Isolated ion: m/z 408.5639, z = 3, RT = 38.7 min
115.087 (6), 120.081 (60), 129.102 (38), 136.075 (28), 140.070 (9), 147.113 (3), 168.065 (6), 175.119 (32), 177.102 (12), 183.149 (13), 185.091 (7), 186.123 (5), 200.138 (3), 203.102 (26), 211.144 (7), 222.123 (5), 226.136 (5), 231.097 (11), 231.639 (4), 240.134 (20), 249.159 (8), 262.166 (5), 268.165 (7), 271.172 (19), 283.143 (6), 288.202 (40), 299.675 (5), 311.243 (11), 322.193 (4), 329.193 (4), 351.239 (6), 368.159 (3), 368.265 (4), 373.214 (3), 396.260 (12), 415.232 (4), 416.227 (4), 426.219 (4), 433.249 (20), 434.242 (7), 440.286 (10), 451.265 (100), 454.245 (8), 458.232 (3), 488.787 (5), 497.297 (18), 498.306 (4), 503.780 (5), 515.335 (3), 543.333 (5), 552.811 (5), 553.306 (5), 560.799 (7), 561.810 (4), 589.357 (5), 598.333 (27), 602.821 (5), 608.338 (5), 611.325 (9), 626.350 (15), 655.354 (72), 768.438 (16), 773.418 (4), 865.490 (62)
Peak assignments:
* 175.119 = y1
* 288.202 = y2
* 451.265 = y3
* 226.136 = y3²⁺
* 598.333 = y4
* 655.354 = y5
* 768.438 = y6
* 865.490 = y7
* 433.249 = y7²⁺
* 497.297 = y8²⁺
* 231.097 = b2
* 626.350 = b6
* 773.418 = b7
* 271.172 = y2-NH3
* 434.242 = y3-NH3
* 488.787 = y8-NH3²⁺
* 552.811 = y9-H2O²⁺
* 553.306 = y9-NH3²⁺
* 608.338 = b6-H2O
* 203.102 = a2
* 183.149 = int(PL-CO)
* 211.144 = int(PL)
* 268.165 = int(PLG)
* 368.159 = int(GFY)
* 396.260 = int(KPLG)
* 415.232 = int(PLGF)
* 120.081 = imm. F
* 136.075 = imm. Y
Call: TEKPLGFYIR (very strong)
Chemical formula: C58H90N14O15
Calculated mass: 1222.6710 Da
Mass error: -0.9 ppm
Species: Homo sapiens
Residues the ladder does not order: T1-E2

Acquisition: Biological source: Homo sapiens. Which fragmentation method? HCD.